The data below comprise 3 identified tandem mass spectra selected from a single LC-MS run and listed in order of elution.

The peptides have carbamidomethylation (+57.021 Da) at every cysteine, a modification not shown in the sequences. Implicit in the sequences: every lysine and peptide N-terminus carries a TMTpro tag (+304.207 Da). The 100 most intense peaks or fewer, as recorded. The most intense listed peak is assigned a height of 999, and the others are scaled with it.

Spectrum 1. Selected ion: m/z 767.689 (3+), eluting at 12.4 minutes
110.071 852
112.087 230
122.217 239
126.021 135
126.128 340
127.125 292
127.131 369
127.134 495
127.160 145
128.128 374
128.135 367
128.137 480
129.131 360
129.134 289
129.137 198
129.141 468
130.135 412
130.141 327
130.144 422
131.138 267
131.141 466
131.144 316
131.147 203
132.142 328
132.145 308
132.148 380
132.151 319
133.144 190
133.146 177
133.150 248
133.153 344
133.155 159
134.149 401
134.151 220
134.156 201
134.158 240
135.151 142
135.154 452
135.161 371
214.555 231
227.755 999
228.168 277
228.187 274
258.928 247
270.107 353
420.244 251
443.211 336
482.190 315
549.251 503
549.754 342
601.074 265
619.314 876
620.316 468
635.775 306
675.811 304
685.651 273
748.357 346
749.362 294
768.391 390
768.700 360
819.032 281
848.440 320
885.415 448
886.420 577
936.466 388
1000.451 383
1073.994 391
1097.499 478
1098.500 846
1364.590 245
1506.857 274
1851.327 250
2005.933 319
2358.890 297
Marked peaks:
- y6+, 619.314
- y7+, 748.357
- y8+, 885.415
- y8++, 443.211
- y9+, 1000.451
- y10+, 1097.499
- y10++, 549.251
- PGD internal, 270.107
- PGDPD internal, 482.190
- imm(H), 110.071
- imm(R-NH3), 112.087
- reporter, 126.128
- reporter, 127.125
- reporter, 127.131
- reporter, 127.134
- reporter, 128.128
- reporter, 128.135
- reporter, 128.137
- reporter, 129.131
- reporter, 129.134
- reporter, 129.137
- reporter, 129.141
- reporter, 130.135
- reporter, 130.141
- reporter, 130.144
- reporter, 131.138
- reporter, 131.141
- reporter, 131.144
- reporter, 131.147
- reporter, 132.142
- reporter, 132.145
- reporter, 132.148
- reporter, 132.151
- reporter, 133.144
- reporter, 133.146
- reporter, 133.150
- reporter, 133.153
- reporter, 133.155
- reporter, 134.149
- reporter, 134.151
- reporter, 134.156
- reporter, 134.158
- reporter, 135.151
- reporter, 135.154
- reporter, 135.161
- y10++ isotope, 549.754
- y6+ isotope, 620.316
- y7+ isotope, 749.362
Assignment: VEEEGSPGDPDHEASTQGR [90%]
Calculated monoisotopic mass: 2300.0478 Da
Bond coverage: 5 of 18
Protein match: Opioid growth factor receptor (OGFR, Q9NZT2)
Neutral mass: 2300.045 Da

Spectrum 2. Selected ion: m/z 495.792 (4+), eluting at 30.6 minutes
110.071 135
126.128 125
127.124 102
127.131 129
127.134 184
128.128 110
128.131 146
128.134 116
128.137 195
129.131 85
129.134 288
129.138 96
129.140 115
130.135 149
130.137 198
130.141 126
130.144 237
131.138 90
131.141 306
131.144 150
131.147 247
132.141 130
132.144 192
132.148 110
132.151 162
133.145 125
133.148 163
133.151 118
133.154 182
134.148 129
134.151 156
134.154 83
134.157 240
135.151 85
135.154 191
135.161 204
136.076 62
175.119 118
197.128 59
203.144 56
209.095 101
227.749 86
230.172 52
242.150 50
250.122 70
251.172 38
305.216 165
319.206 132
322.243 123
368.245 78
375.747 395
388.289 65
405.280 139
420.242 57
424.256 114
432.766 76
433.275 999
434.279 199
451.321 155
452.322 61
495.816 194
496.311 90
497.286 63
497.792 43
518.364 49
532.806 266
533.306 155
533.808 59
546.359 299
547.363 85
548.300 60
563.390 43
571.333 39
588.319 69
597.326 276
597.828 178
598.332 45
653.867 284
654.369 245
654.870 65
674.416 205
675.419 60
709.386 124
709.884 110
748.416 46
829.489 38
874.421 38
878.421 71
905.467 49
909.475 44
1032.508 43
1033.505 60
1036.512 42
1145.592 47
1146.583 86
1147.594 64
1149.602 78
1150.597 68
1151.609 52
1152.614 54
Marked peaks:
- y1+, 451.321
- y2+++, 203.144
- y3++, 368.245
- y4++, 432.766
- y6++, 532.806
- y7++, 597.326
- y8++, 653.867
- b1+, 433.275
- b2+, 546.359
- b3+, 674.416
- y4-NH3++, 424.256
- y7-H2O++, 588.319
- y9-NH3++, 709.386
- a1+, 405.280
- a2+, 518.364
- LQ internal, 242.150
- whole tag, 305.216
- reporter, 126.128
- reporter, 127.124
- reporter, 127.131
- reporter, 127.134
- reporter, 128.128
- reporter, 128.131
- reporter, 128.134
- reporter, 128.137
- reporter, 129.131
- reporter, 129.134
- reporter, 129.138
- reporter, 129.140
- reporter, 130.135
- reporter, 130.137
- reporter, 130.141
- reporter, 130.144
- reporter, 131.138
- reporter, 131.141
- reporter, 131.144
- reporter, 131.147
- reporter, 132.141
- reporter, 132.144
- reporter, 132.148
- reporter, 132.151
- reporter, 133.145
- reporter, 133.148
- reporter, 133.151
- reporter, 133.154
- reporter, 134.148
- reporter, 134.151
- reporter, 134.154
- reporter, 134.157
- reporter, 135.151
- reporter, 135.154
- reporter, 135.161
- b1+ isotope, 434.279
- y1+ isotope, 452.322
- y6++ isotope, 533.306
- y6++ 2nd isotope, 533.808
- b2+ isotope, 547.363
- y7++ isotope, 597.828
- y7++ 2nd isotope, 598.332
- y8++ isotope, 654.369
- y8++ 2nd isotope, 654.870
- b3+ isotope, 675.419
- y9-NH3++ isotope, 709.884
Assignment: QLQLEAEEQRK [99%]
Calculated monoisotopic mass: 1979.1297 Da
Bond coverage: 9 of 10
Protein match: Leucine-rich repeat-containing protein 47 (LRRC47, Q8N1G4)
Neutral mass: 1979.139 Da

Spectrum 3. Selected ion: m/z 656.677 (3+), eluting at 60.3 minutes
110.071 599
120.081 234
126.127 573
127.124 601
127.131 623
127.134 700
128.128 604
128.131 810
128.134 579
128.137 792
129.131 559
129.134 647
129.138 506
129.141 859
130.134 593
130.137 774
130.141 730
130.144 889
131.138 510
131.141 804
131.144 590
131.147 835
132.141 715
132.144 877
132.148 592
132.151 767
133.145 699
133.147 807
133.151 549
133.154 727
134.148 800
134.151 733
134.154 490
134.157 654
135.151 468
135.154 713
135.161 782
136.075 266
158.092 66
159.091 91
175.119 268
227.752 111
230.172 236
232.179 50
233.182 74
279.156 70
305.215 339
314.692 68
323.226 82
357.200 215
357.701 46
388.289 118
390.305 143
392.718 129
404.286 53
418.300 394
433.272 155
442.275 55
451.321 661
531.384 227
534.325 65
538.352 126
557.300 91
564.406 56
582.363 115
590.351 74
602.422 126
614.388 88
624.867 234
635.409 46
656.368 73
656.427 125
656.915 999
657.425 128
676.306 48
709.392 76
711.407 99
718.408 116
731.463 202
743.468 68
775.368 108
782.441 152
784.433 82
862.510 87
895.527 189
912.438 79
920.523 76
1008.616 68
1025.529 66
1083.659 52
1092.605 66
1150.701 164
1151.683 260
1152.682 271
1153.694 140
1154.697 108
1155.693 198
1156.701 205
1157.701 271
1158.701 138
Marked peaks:
- y1+, 451.321
- y2+, 614.388
- b1+, 442.275
- b2+, 557.300
- b2++, 279.156
- b4++, 357.200
- b5+, 784.433
- b5++, 392.718
- imm(H), 110.071
- imm(Y), 136.075
- whole tag, 305.215
- reporter, 126.127
- reporter, 127.124
- reporter, 127.131
- reporter, 127.134
- reporter, 128.128
- reporter, 128.131
- reporter, 128.134
- reporter, 128.137
- reporter, 129.131
- reporter, 129.134
- reporter, 129.138
- reporter, 129.141
- reporter, 130.134
- reporter, 130.137
- reporter, 130.141
- reporter, 130.144
- reporter, 131.138
- reporter, 131.141
- reporter, 131.144
- reporter, 131.147
- reporter, 132.141
- reporter, 132.144
- reporter, 132.148
- reporter, 132.151
- reporter, 133.145
- reporter, 133.147
- reporter, 133.151
- reporter, 133.154
- reporter, 134.148
- reporter, 134.151
- reporter, 134.154
- reporter, 134.157
- reporter, 135.151
- reporter, 135.154
- reporter, 135.161
- b4++ isotope, 357.701
Assignment: HDVGAYM(ox)LM(ox)YK [99%]
Calculated monoisotopic mass: 1967.0142 Da
Bond coverage: 6 of 10
Protein match: DNA-dependent protein kinase catalytic subunit (PRKDC, P78527)
Neutral mass: 1967.009 Da

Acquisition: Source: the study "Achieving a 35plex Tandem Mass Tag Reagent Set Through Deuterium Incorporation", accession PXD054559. The biological material was derived from Homo sapiens. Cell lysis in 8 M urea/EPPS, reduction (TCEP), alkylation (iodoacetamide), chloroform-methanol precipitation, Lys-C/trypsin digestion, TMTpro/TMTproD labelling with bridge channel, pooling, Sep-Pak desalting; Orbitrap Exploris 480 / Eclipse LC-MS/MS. Sample details: material: cells. The proteins underwent trypsin digestion. Frag. method: HCD.